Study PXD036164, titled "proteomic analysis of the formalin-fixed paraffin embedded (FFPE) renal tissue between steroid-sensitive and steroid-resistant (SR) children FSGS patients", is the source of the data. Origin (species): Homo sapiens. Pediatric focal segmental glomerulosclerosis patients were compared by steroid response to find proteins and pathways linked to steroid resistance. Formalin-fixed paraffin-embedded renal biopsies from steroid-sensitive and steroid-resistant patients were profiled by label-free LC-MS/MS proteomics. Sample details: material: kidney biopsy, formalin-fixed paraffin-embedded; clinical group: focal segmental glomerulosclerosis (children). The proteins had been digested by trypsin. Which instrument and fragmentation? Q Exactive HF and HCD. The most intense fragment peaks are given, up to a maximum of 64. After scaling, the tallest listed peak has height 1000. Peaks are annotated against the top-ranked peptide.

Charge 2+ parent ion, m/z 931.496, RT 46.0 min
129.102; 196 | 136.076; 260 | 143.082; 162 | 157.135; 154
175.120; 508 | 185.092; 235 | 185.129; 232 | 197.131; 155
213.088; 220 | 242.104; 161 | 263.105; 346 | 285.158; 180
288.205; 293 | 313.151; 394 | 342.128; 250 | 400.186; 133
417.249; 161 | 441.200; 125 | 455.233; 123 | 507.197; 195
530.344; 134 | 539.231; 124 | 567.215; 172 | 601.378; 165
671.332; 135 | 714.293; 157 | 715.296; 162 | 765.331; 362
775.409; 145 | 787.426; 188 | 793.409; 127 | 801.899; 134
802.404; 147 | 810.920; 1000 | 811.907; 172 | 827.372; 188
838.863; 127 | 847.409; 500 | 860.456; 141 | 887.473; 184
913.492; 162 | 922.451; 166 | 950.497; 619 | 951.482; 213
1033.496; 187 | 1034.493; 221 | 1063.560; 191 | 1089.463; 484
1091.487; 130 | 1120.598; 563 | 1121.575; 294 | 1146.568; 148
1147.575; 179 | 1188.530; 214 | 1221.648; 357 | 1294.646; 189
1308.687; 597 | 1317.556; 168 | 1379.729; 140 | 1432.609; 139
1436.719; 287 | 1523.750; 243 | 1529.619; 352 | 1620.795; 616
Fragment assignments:
ion	m/z
y1 +R	175.120
y2 +L	288.205
y3 +E	417.249
y5 +AL	601.378
y6 +E[+57.0215]	787.426
y7 +Y	950.497
y8 +I	1063.560
y9 +G	1120.598
y10 +T	1221.648
y11 +S	1308.687
y12 +A	1379.729
y13 +G	1436.719
y14 +S	1523.750
y15 +P	1620.795
y15(2+)	810.920
y16(2+) +V	860.456
b2 +AA	143.082
y15-18(2+)	801.899
y15-17(2+)	802.404
AL-28 internal	157.135
PS internal	185.092
AL internal	185.129
VP internal	197.131
PSGA internal	313.151
PSGAS internal	400.186
immonium Y	136.076
Candidate peptides:
#1 AAVPSGASTGIYE[+57.0215]ALELR, highly likely
PTMs: carbamidomethylation on E13 | Elemental formula: C81H132N22O28 | Monoisotopic mass: 1860.9581 Da | Bond coverage: 15 of 17 | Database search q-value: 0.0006